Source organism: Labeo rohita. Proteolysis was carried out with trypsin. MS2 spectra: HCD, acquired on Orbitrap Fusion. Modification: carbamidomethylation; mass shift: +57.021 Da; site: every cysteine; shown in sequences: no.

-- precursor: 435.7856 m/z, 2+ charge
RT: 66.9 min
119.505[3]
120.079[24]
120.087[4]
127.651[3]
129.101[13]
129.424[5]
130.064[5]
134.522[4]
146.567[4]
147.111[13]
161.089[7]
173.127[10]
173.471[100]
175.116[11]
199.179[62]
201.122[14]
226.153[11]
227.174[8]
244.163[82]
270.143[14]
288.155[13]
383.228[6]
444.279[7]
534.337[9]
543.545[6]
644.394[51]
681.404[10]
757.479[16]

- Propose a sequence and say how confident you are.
  1. LLSISLPK	99%

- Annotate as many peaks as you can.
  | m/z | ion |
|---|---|
| 129.10 | y1-H2O |
| 147.11 | y1 |
| 173.13 | int LS-CO |
| 199.18 | a2 |
| 201.12 | int LS |
| 226.15 | y2-H2O |
| 227.17 | b2 |
| 244.16 | y2 |
| 270.14 | int SIS-H2O |
| 288.16 | int SIS |
| 444.28 | y4 |
| 644.39 | y6 |
| 757.48 | y7 |

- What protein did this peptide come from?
  Very-long-chain (3R)-3-hydroxyacyl-CoA dehydratase (H4Q32_013806, A0ABQ8LS99), residues 366 to 373; number of other genes with the same peptide: 1.

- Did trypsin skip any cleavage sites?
  None.

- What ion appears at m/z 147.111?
  The peak at m/z 147.111 is the ion y1, which here means the last residue (K), charge 1+.